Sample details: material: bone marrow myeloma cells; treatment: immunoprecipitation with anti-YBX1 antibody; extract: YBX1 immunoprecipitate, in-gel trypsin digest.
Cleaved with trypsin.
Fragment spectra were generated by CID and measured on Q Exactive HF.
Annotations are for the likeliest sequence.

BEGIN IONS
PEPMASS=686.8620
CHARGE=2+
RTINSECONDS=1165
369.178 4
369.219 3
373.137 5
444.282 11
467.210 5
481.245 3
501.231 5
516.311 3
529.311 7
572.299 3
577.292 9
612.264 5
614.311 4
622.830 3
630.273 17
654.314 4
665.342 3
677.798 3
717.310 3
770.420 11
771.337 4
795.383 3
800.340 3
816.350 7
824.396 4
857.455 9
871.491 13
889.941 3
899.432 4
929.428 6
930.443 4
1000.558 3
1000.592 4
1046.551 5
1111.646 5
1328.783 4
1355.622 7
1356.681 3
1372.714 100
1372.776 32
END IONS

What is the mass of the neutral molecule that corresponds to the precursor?
M = (m/z − 1.00728) × 2 = 1371.709 Da.

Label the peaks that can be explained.
444.28 (y4) | 1000.59 (y8) | 622.83 (y10^2+) | 373.14 (b3) | 501.23 (b4) | 630.27 (b5) | 816.35 (b6) | 929.43 (b7) | 614.31 (y10-NH3^2+) | 612.26 (b5-H2O) | 1372.71 (precursor)

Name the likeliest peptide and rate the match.
(+57.02)-AEDKEWIPVTK [85%] or something else [15%]

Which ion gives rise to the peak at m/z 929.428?
The identity of the m/z 929.428 peak is b7: the first 7 residues (AEDKEWI), charge 1+.

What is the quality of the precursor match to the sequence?
With a calculated m/z of 686.8590, the error comes to +4.4 ppm.

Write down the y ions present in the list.
y4, y8 and y10.

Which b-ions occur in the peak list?
b3, b4, b5, b6 and b7.